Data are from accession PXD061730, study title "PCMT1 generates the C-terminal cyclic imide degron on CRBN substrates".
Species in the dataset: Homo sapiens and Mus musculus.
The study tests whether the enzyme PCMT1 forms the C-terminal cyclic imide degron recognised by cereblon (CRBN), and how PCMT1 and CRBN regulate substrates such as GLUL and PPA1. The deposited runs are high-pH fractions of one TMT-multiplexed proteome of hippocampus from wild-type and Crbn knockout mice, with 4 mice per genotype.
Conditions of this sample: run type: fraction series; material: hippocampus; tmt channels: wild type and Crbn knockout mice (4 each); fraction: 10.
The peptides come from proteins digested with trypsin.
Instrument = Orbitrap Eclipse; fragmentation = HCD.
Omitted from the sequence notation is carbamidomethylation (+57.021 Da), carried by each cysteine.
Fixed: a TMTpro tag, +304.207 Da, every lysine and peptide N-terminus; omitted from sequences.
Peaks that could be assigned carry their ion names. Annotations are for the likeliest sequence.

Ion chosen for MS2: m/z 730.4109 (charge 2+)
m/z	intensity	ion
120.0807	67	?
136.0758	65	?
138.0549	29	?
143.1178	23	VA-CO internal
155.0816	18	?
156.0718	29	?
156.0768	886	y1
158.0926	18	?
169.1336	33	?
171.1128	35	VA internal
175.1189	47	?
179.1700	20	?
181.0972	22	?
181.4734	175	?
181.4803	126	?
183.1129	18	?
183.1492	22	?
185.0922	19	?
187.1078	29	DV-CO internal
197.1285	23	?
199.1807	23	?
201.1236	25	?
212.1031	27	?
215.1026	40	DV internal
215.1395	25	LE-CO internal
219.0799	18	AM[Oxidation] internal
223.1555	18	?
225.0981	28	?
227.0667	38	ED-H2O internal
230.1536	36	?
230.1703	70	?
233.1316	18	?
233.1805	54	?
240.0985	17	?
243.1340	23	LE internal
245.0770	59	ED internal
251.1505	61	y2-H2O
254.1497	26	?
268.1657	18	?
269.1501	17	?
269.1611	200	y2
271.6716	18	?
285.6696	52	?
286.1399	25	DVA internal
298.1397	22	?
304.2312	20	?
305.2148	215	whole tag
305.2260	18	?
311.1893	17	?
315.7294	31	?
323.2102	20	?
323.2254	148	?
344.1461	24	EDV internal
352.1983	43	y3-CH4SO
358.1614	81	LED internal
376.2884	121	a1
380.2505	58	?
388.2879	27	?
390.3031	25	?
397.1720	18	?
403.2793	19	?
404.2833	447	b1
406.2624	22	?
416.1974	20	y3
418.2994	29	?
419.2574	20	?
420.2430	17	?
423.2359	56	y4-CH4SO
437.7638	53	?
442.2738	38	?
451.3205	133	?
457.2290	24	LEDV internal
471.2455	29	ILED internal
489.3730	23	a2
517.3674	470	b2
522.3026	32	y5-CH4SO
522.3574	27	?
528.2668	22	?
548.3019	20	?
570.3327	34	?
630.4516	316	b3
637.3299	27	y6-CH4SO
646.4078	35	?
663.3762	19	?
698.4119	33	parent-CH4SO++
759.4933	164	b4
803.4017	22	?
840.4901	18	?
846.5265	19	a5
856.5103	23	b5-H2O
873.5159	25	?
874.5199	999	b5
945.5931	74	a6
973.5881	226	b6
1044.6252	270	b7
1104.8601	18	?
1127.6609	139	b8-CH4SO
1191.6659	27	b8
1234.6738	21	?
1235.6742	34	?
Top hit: VILEDVAM[Oxidation]LH
Assignment confidence: 99%
Share of listed intensity explained: 71% | Backbone bonds with an ion: 9 of 9 | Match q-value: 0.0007 | Peptide ends: one end was not made by the enzyme | Order not fixed by the main ion series: none